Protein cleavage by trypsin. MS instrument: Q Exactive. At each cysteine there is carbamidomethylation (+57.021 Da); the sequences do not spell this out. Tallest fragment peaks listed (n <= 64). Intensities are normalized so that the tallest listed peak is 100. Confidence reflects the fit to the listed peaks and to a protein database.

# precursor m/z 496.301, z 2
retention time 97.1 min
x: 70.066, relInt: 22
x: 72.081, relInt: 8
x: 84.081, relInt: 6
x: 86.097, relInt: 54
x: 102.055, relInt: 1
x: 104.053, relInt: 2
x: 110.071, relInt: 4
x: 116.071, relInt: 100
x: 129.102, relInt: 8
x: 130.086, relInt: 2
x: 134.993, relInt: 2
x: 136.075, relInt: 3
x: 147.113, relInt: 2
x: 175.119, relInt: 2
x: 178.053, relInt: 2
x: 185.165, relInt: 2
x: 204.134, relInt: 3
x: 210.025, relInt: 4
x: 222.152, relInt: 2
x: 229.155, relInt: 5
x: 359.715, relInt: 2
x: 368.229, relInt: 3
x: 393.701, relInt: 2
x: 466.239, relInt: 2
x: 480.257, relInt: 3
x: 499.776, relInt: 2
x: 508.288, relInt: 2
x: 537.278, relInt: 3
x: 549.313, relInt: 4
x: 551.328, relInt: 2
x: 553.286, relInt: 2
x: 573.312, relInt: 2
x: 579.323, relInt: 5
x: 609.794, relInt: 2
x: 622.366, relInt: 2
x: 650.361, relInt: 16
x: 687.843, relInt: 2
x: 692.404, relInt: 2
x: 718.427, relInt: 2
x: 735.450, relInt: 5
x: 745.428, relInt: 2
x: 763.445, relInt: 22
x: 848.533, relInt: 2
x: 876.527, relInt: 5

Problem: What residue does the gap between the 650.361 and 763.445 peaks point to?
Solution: The difference is 113.084, which corresponds to leucine or isoleucine (L/I), residue mass 113.084.

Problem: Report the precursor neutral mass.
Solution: A neutral mass of 990.587 Da follows from (m/z − 1.00728) × 2.

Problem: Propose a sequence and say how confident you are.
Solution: LGLSHAALLP
Confidence: secure

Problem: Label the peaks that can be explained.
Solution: 116.071 (y1), 229.155 (y2), 508.288 (b5), 579.323 (b6), 650.361 (b7), 763.445 (b8), 876.527 (b9), 745.428 (b8-H2O), 551.328 (a6), 622.366 (a7), 735.450 (a8), 848.533 (a9), 70.066 (Imm-P), 86.097 (Imm-L/I), 110.071 (Imm-H)

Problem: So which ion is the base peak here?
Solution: Identity of m/z 116.071: y1 - the last residue (P), charge 1+.

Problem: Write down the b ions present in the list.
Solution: b5, b6, b7, b8 and b9.

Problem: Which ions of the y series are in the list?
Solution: y1 and y2.

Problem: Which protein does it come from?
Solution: N-acetyl-gamma-glutamyl-phosphate reductase (argC, Q9I5Q9), residues 335 to 344.